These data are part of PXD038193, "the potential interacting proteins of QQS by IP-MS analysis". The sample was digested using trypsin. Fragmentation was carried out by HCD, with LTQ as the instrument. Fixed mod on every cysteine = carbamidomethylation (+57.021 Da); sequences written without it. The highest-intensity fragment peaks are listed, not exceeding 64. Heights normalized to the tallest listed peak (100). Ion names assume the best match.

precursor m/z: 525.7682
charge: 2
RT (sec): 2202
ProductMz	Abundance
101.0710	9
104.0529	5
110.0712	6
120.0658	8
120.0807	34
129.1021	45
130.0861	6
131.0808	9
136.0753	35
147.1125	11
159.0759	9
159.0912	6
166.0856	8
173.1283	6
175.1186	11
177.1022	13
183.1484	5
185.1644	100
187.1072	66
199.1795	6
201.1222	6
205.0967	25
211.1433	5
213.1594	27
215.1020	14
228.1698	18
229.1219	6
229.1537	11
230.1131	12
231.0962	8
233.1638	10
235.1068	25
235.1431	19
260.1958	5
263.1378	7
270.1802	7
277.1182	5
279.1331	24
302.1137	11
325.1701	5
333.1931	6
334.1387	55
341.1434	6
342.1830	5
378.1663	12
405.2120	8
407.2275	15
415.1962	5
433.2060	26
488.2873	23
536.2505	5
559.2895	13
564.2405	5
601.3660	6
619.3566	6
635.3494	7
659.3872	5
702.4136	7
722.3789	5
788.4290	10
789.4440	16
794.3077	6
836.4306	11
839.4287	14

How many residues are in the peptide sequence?
It contains 9 residues.

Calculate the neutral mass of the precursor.
M = (m/z − 1.00728) × 2 = 1049.522 Da.

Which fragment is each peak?
y1 = 147.1125, y2 = 260.1958, y4 = 488.2873, y5 = 635.3494, y6 = 722.3789, y7 = 836.4306, b2 = 215.1020, y1-H2O = 129.1021, y1-NH3 = 130.0861, a2 = 187.1072, int. PML = 342.1830, immonium M = 104.0529, immonium F = 120.0807

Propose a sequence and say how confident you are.
DVNSFPMLK (0.99)